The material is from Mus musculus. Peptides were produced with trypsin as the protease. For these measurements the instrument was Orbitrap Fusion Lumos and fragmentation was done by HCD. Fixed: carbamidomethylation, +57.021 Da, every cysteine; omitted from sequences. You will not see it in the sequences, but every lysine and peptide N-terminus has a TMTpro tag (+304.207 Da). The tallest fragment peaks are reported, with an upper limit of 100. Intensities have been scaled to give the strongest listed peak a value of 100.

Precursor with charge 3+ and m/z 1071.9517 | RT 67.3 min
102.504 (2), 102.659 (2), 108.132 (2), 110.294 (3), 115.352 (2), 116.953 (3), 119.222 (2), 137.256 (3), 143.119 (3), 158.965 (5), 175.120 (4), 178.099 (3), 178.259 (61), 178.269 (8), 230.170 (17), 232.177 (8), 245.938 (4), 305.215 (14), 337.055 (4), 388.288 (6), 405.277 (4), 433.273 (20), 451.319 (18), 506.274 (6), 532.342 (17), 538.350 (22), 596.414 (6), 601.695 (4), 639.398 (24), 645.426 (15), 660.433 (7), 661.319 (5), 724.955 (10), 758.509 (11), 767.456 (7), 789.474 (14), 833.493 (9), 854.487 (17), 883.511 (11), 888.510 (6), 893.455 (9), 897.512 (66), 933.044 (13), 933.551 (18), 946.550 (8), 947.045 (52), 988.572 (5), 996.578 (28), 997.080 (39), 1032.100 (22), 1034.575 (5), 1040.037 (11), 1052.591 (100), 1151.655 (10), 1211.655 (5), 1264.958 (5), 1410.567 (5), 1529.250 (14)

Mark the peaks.
451.319: y_1, 538.350: y_2, 639.398: y_3, 767.456: y_4, 854.487: y_5, 1052.591: y_7, 1151.655: y_8, 433.273: b_1, 532.342: b_2, 645.426: b_3, 758.509: b_4, 660.433: b_6(2+), 724.955: b_7(2+), 789.474: b_8(2+), 897.512: b_10(2+), 947.045: b_11(2+), 996.578: b_12(2+), 1032.100: b_13(2+), 1034.575: y_7-H2O, 888.510: b_10-H2O(2+), 405.277: a_1, 305.215: tag ion, 997.080: b_12(2+) isotope

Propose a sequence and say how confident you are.
QVLLKEEQ[+0.9840]SEVVAVPTSQTSK - very high, 98%

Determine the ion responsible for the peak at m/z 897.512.
The peak at m/z 897.512 is the ion b_10(2+), which here means the first 10 residues (QVLLKEEQSE), charge 2+.

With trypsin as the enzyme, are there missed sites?
Missed cleavages: 1; C-terminal to K5.